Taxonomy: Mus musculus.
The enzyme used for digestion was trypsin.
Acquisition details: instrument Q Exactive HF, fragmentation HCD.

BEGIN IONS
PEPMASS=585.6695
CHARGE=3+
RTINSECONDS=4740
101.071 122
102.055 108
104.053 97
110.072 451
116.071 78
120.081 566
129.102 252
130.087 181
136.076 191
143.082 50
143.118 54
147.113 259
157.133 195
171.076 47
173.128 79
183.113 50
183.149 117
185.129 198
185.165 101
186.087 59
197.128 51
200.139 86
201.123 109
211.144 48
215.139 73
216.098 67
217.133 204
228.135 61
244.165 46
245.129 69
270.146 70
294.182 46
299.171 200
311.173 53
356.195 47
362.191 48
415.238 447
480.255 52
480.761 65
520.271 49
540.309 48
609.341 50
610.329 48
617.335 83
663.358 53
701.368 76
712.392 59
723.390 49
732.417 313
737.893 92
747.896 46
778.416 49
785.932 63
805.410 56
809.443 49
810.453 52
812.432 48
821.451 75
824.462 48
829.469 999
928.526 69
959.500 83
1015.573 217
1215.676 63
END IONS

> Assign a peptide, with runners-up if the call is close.
IANLQSISVPFGGARPK
Certainty: secure

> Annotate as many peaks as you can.
147.113 y(1)+; 244.165 y(2)+; 732.417 y(7)+; 829.469 y(8)+; 415.238 y(8)++; 928.526 y(9)+; 1015.573 y(10)+; 1215.676 y(12)+; 785.932 y(15)++; 821.451 y(16)++; 185.129 b(2)+; 299.171 b(3)+; 540.309 b(5)+; 129.102 y(1)-H2O+; 130.087 y(1)-NH3+; 812.432 y(8)-NH3+; 609.341 b(6)-H2O+; 610.329 b(6)-NH3+; 809.443 b(8)-H2O+; 747.896 b(15)-NH3++; 157.133 a(2)+; 173.128 internal SI-CO; 183.113 internal SI-H2O; 186.087 internal AN; 197.128 internal VP; 200.139 internal NL-CO; 201.123 internal SI; 216.098 internal QS; 217.133 internal PF-CO; 228.135 internal NL; 245.129 internal PF; 356.195 internal NLQ; 101.071 immonium Q; 120.081 immonium F